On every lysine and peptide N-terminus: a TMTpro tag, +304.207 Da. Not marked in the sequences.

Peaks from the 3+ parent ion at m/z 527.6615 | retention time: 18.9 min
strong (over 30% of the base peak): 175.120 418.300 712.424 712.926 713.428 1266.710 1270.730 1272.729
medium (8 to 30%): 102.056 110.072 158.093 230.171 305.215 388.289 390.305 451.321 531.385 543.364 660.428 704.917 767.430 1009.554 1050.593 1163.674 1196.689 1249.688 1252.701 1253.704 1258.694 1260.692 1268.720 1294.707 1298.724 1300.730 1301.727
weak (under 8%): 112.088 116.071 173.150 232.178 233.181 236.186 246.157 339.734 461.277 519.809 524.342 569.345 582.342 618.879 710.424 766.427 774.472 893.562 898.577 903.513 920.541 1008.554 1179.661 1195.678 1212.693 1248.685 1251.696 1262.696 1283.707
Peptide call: LLENEKAR
Reliability: 99%
Precursor error: +5.3 ppm
Intensity explained: 23%
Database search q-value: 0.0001
Fragment matches:
| m/z | ion |
|---|---|
| 102.056 | imm. E |
| 112.088 | imm. R-17 |
| 158.093 | y1-17 |
| 175.120 | y1 |
| 246.157 | y2 |
| 305.215 | tag ion |
| 339.734 | y3^2 |
| 390.305 | a1 |
| 418.300 | b1 |
| 461.277 | y5^2 |
| 531.385 | b2 |
| 582.342 | y7^2 |
| 660.428 | b3 |
| 774.472 | b4 |
| 903.513 | b5 |
| 1050.593 | y6 |
| 1163.674 | y7 |

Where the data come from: Taxonomy: Mus musculus. The study examines how protein solubility changes in mouse liver with age, profiling soluble and insoluble (insolubilome) protein fractions. Liver tissue fractions from mice of different ages were TMT 18-plex labelled, pooled and fractionated, so each run holds all conditions. Liver fractions run on short gels, in-gel trypsin digestion, TMT 18-plex labelling, pooled, basic pH reverse-phase offline fractionation, nano C18 acidic LC-MS/MS (90 min) in data-dependent HCD mode. Sample conditions: run type: fraction series; material: liver; fraction: 48. The peptides come from proteins digested with trypsin. Acquisition details: instrument Orbitrap Exploris 480, fragmentation HCD.